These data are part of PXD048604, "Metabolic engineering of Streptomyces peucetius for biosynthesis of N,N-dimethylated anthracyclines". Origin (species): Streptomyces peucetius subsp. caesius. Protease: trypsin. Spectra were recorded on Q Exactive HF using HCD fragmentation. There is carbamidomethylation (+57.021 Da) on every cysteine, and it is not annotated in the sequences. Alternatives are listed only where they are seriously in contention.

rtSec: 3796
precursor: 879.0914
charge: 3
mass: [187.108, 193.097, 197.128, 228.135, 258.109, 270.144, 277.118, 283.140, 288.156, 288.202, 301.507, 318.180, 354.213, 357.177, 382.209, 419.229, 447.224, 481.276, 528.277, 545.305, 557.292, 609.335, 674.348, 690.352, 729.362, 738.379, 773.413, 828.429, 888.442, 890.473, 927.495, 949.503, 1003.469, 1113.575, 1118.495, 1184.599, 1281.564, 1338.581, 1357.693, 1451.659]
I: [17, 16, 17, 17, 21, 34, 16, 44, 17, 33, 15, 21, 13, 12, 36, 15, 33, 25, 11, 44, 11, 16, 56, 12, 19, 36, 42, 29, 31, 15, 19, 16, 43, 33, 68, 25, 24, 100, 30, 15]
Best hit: LGFEPGQVVQEIGYDDDVEQELR
How sure: 0.99
Could also be: -
Chemical formula: C115H175N29O42 | Calculated monoisotopic mass: 2634.2449 Da | Precursor error: +2.8 ppm | Share of listed intensity explained: 74% | Taxon: Streptomyces peucetius | Stretches of unproven order: L1-F3, P5-Q7, Q10-E11, Q20-E21, L22-R23
Fragment assignments:
* 288.202 = y2
* 545.305 = y4
* 674.348 = y5
* 773.413 = y6
* 888.442 = y7
* 1003.469 = y8
* 1118.495 = y9
* 1281.564 = y10
* 1338.581 = y11
* 1451.659 = y12
* 318.180 = b3
* 447.224 = b4
* 729.362 = b7
* 828.429 = b8
* 927.495 = b9
* 1184.599 = b11
* 528.277 = y4-NH3
* 419.229 = a4
* 228.135 = int QV
* 258.109 = int QE
* 277.118 = int FE
* 283.140 = int PGQ
* 357.177 = int VQE
* 382.209 = int PGQV
* 481.276 = int PGQVV
* 609.335 = int PGQVVQ